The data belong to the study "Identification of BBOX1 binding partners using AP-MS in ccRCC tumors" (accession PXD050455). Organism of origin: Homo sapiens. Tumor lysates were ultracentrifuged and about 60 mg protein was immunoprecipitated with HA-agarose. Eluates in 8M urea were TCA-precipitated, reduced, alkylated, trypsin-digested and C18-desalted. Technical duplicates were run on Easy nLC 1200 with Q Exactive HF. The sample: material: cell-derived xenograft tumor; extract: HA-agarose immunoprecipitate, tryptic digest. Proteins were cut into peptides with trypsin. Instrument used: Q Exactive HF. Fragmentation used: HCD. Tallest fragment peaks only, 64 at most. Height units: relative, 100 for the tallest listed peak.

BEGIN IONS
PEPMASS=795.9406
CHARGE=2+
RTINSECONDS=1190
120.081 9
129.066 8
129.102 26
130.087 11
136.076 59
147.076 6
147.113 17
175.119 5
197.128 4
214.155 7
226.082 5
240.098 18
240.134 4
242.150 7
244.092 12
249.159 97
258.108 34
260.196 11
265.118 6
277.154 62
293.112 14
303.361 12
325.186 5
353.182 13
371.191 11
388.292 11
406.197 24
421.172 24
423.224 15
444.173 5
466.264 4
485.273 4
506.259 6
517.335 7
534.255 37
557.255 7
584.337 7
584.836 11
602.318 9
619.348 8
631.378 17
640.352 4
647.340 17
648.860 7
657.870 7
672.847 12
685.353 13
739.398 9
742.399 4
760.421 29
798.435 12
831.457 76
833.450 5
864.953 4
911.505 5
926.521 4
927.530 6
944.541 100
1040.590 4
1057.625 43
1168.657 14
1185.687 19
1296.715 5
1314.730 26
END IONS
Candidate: LYEQILAENEKLK, probability 0.99
PTMs: none
Elemental formula: C72H119N17O23
Mass error: +0.1 ppm
Species: Homo sapiens
Measured neutral mass: 1589.867 Da
Stretches of unproven order: none
Annotation: [(129.102, "y1-H2O"), (130.087, "y1-NH3"), (136.076, "immonium Y"), (147.113, "y1"), (214.155, "internal QI-CO"), (226.082, "internal EN-H2O"), (240.098, "internal EQ-H2O"), (242.150, "internal QI"), (244.092, "internal EN"), (249.159, "a2"), (258.108, "internal EQ"), (260.196, "y2"), (265.118, "internal YE-CO"), (277.154, "b2"), (293.112, "internal YE"), (353.182, "internal EQI-H2O"), (371.191, "internal EQI"), (388.292, "y3"), (406.197, "b3"), (421.172, "internal YEQ"), (444.173, "internal AENE"), (485.273, "internal NEKL"), (506.259, "a4"), (517.335, "y4"), (534.255, "b4"), (584.337, "y10-H2O²⁺"), (584.836, "y10-NH3²⁺"), (619.348, "a5"), (631.378, "y5"), (647.340, "b5"), (648.860, "y11-H2O²⁺"), (657.870, "y11²⁺"), (739.398, "y12²⁺"), (760.421, "b6"), (831.457, "b7"), (926.521, "y8-H2O"), (944.541, "y8"), (1040.590, "y9-NH3"), (1057.625, "y9"), (1168.657, "y10-NH3"), (1185.687, "y10"), (1296.715, "y11-H2O"), (1314.730, "y11")]